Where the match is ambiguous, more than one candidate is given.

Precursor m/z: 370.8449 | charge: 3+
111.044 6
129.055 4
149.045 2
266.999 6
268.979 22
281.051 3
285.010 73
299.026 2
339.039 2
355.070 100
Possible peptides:
#1 NEAENKRSY (possible, 60%)
#2 something else (possible, 40%)
Assignments: none

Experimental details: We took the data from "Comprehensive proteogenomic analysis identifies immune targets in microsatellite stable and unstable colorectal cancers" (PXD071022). The specimen is from Homo sapiens. The sample: material: primary tumor tissue (large intestine); clinical group: colorectal adenocarcinoma; extract: HLA class I peptides (W6/32 immunoprecipitation). A protease was not used on the sample before the peptides were measured. Acquired on Orbitrap Ascend.